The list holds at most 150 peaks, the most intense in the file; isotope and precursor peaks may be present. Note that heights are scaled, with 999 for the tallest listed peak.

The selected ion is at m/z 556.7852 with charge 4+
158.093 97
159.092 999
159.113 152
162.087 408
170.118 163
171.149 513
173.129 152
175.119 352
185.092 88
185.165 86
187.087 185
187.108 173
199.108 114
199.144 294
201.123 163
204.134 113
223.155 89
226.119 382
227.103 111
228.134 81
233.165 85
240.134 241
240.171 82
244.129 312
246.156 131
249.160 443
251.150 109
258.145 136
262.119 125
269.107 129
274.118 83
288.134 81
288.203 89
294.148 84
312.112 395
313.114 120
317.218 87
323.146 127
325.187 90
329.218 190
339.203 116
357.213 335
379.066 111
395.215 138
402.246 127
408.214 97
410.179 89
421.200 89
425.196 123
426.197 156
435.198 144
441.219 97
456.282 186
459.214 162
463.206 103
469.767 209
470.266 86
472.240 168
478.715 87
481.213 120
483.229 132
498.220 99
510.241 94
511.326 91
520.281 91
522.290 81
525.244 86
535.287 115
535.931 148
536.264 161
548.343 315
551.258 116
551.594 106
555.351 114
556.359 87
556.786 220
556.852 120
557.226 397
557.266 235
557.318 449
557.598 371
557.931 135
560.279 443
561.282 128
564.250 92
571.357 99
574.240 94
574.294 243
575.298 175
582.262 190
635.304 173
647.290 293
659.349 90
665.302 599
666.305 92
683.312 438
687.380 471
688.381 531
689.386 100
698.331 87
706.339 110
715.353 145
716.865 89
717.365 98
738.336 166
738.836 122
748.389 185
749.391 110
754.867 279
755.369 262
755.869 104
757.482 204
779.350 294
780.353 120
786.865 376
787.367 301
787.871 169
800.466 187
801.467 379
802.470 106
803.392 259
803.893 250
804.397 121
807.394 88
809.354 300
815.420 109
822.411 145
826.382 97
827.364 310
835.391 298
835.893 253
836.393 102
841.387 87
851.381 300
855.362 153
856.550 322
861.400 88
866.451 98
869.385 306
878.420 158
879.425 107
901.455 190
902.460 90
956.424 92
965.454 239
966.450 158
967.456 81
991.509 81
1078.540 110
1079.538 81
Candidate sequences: {"VVVSGLPPSGSWQDLKDHM(ox)R": "35%"}
Peak labels: y(1) at 175.119, y(3) at 459.214, y(4) at 574.240, y(6) at 815.420, y(6)^2+ at 408.214, y(12)^2+ at 738.336, y(13)^2+ at 786.865, y(14)^2+ at 835.391, b(2) at 199.144, y(1)-17 at 158.093, y(3)-64 at 395.215, y(4)-64 at 510.241, y(7)-64 at 866.451, y(12)-64^2+ at 706.339, y(13)-64^2+ at 754.867, y(14)-64^2+ at 803.392, y(14)-18^2+ at 826.382, a(2) at 171.149, precursor^4+ at 556.786, W immonium at 159.092, y(12)^2+ isotope at 738.836, y(13)-64^2+ isotope at 755.369, y(13)-64^2+ 2nd isotope at 755.869, y(13)^2+ isotope at 787.367, y(13)^2+ 2nd isotope at 787.871, y(14)-64^2+ isotope at 803.893, y(14)-64^2+ 2nd isotope at 804.397, y(14)^2+ isotope at 835.893, y(14)^2+ 2nd isotope at 836.393

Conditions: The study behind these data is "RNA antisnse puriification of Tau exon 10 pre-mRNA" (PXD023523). Sample organism: Homo sapiens. Proteins were digested with trypsin. MS2 spectra: HCD, acquired on Q Exactive HF.